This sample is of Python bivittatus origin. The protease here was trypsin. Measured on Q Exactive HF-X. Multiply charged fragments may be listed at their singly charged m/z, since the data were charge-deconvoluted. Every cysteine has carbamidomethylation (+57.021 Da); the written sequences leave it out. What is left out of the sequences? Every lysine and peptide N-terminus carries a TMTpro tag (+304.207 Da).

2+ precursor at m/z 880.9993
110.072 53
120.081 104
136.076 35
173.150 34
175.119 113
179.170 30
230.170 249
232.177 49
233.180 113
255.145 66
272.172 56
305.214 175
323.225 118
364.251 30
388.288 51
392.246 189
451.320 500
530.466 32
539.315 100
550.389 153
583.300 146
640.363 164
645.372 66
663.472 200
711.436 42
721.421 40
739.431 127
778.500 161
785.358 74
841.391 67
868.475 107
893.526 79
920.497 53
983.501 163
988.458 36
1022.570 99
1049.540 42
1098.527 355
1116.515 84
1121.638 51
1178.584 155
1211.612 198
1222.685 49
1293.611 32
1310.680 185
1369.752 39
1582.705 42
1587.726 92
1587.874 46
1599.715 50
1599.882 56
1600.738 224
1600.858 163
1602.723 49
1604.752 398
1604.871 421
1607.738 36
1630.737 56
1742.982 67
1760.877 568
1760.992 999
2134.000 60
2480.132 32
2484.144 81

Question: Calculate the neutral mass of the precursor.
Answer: A neutral mass of 1759.984 Da follows from (m/z − 1.00728) × 2.

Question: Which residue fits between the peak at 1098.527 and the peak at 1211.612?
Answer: Gap of 113.085 observed, consistent with residue mass 113.084 for leucine or isoleucine (L/I).

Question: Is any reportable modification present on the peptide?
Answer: No modifications to list.

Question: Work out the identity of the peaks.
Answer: 120.081 [F immonium] | 305.214 [intact tag] | 364.251 [a1] | 392.246 [b1] | 451.320 [y1] | 539.315 [b2] | 550.389 [y2] | 640.363 [b3] | 663.472 [y3] | 711.436 [a4] | 721.421 [b4-H2O] | 739.431 [b4] | 778.500 [y4] | 868.475 [b5] | 893.526 [y5] | 983.501 [b6] | 1022.570 [y6] | 1098.527 [b7] | 1121.638 [y7] | 1211.612 [b8] | 1222.685 [y8] | 1310.680 [b9] | 1369.752 [y9] | 1760.992 [precursor]

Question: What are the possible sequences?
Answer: SFTVEDDLVK [almost certain, 99%]

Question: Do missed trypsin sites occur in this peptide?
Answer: Missed cleavages: none.

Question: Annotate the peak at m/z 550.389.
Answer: m/z 550.389 is labelled y2, which refers to the last 2 residues (VK), charge 1+.